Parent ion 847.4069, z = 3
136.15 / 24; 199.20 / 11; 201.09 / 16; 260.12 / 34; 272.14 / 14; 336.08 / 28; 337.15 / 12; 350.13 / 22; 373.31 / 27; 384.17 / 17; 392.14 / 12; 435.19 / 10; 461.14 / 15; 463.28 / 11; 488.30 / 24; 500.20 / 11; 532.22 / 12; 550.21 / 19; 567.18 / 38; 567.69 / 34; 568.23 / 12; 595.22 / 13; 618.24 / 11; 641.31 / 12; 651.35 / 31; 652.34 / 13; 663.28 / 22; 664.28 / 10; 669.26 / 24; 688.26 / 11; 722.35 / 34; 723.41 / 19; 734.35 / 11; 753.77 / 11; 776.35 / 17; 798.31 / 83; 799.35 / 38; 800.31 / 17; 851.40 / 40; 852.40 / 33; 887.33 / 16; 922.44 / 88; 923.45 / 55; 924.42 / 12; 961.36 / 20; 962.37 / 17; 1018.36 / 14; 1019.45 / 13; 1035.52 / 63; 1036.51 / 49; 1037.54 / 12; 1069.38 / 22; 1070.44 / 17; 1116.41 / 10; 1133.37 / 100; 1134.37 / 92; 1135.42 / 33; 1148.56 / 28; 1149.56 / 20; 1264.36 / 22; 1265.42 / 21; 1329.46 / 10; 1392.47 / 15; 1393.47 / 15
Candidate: M(ox)VHN(deam)GIEYGDMQLIAEAYDLLK
Probability: 90%
Calculated monoisotopic mass: 2539.1975 Da; Matched intensity: 61%; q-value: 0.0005; Source protein: 6-phosphogluconate dehydrogenase, decarboxylating (Tery_1834, Q114I4); Position in protein: 184-205; Species: Trichodesmium erythraeum; Neutral mass: 2539.199 Da; Order not shown by the fragments: M1-H3, N4-I6, L21-K22
Interpreted peaks:
- b10, 1133.37
- y8, 922.44
- b7, 798.31
- y9, 1035.52
- y8+i, 923.45
- y9+i, 1036.51
- y7, 851.40
- b10^2, 567.18
- b7+i, 799.35
- y2, 260.12
- y6, 722.35
- y5, 651.35
- y10, 1148.56
- y3, 373.31
- b6, 669.26
- imm Y, 136.15
- y4, 488.30
- b11, 1264.36
- b11+i, 1265.42
- b8, 961.36
- y10+i, 1149.56
- y6+i, 723.41
- b3, 384.17
- b12+i, 1393.47
- b12, 1392.47
- b9, 1018.36
- y5+i, 652.34
- b12-NH3^2 or b12-H2O^2, 688.26
- b13^2, 753.77
- b10-NH3, 1116.41

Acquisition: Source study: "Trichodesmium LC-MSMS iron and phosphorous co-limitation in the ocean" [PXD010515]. The sample originates from Trichodesmium erythraeum IMS101. Experimental condition: strain: IMS101. Protease used: trypsin. For these measurements the instrument was Orbitrap Fusion. Expect fragment mass errors of up to 0.5 m/z.